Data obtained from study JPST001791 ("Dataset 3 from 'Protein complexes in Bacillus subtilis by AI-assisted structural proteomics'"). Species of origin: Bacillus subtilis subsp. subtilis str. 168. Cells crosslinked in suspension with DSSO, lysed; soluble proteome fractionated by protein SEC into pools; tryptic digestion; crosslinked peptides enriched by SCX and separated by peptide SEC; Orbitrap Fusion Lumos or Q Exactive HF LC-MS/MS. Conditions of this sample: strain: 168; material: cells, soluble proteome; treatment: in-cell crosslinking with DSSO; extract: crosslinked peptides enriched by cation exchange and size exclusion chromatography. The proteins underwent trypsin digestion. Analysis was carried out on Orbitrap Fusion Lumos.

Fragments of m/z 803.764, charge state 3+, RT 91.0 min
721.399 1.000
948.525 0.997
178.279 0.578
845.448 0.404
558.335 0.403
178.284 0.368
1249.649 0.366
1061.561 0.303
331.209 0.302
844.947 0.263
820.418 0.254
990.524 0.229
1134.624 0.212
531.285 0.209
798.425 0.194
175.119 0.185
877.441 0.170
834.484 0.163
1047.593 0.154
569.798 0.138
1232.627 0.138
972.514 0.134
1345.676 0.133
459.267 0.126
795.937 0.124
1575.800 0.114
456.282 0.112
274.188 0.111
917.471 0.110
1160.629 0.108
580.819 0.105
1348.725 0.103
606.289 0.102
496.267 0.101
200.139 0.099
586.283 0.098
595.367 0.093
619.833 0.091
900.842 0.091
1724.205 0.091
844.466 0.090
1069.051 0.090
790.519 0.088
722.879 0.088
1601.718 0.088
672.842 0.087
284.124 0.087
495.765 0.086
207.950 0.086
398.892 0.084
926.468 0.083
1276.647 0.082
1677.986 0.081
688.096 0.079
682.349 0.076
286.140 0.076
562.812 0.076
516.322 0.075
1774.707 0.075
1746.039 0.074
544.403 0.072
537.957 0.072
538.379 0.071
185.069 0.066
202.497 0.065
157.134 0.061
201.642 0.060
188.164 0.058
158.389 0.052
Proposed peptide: YTVNQTIGLAVDSVNIYVQGVR (99%)
Mods: none
Molecular formula: C107H173N29O34
Explained intensity: 51%
Protein: Uncharacterized protein YloU (yloU, O34318)
Protein positions: 95-116
Organism: Bacillus subtilis
Neutral mass: 2408.270 Da
Marked peaks: 175.119 y1, 274.188 y2, 331.209 y3, 459.267 y4, 558.335 y5, 721.399 y6, 834.484 y7, 948.525 y8, 1047.593 y9, 1134.624 y10, 1249.649 y11, 1348.725 y12, 606.289 b5, 820.418 b7, 877.441 b8, 990.524 b9, 1061.561 b10, 1160.629 b11, 1575.800 b15, 1232.627 y11-17, 972.514 b9-18, 286.140 int AVD